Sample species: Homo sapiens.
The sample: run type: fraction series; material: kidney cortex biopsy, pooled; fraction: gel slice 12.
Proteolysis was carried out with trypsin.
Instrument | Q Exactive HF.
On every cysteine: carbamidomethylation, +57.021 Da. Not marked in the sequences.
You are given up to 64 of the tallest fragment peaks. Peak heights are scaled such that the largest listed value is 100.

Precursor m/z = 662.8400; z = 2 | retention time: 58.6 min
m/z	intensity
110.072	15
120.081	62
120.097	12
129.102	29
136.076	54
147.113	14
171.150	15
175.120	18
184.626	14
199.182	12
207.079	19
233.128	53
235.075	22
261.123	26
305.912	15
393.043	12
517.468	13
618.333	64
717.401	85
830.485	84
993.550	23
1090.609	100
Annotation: y5 = 618.333, y6 +V = 717.401, y7 +L = 830.485, y8 +Y = 993.550, y9 +P = 1090.609, b2 +M(ox)S = 235.075, a2 = 207.079, internal-PY-CO = 233.128, internal-PY = 261.123, Y immonium = 136.076
Plausible peptides:
- M(ox)SPYLVSLWRG	0.99
Mods: oxidation on M1; Molecular formula: C61H93N15O16S; Precursor mass error: +0.7 ppm; Bond coverage: 5 of 10; Protein match: Dimethylaniline monooxygenase [N-oxide-forming] 4 (FMO4, P31512); Species: Homo sapiens